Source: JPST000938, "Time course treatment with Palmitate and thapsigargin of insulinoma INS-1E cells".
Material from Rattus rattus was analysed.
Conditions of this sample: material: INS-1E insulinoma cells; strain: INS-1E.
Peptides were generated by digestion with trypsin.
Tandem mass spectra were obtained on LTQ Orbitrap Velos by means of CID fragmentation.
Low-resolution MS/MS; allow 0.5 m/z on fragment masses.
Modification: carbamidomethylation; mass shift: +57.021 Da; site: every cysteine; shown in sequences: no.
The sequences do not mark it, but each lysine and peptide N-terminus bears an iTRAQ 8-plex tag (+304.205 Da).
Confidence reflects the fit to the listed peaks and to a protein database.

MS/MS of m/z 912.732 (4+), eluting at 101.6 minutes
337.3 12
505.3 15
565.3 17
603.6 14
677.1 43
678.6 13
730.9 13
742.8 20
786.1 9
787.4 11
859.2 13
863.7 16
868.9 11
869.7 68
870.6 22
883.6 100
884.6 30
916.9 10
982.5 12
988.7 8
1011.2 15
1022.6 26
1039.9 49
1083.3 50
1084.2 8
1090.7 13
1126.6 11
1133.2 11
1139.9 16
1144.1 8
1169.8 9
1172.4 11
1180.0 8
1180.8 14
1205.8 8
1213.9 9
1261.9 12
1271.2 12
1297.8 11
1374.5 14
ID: LYNLDVFQYELNNPM[Oxidation]ALYGSVPVLLAHSF [medium] / LYNLDVFQYELNNP[Oxidation]MALYGSVPVLLAHSF [very low]
Fragment annotation under the best match:
337.3 12 unknown
505.3 15 unknown
565.3 17 unknown
603.6 14 unknown
677.1 43 unknown
678.6 13 unknown
730.9 13 b(9)(2+)
742.8 20 unknown
786.1 9 unknown
787.4 11 unknown
859.2 13 unknown
863.7 16 unknown
868.9 11 unknown
869.7 68 unknown
870.6 22 unknown
883.6 100 y(8)
884.6 30 y(8) M+1
916.9 10 y(17)(2+)
982.5 12 y(9)
988.7 8 unknown
1011.2 15 unknown
1022.6 26 b(6)
1039.9 49 unknown
1083.3 50 unknown
1084.2 8 unknown
1090.7 13 unknown
1126.6 11 y(11)
1133.2 11 unknown
1139.9 16 unknown
1144.1 8 unknown
1169.8 9 b(7)
1172.4 11 unknown
1180.0 8 b(17)(2+)
1180.8 14 unknown
1205.8 8 unknown
1213.9 9 unknown
1261.9 12 b(18)(2+)
1271.2 12 unknown
1297.8 11 b(8)
1374.5 14 unknown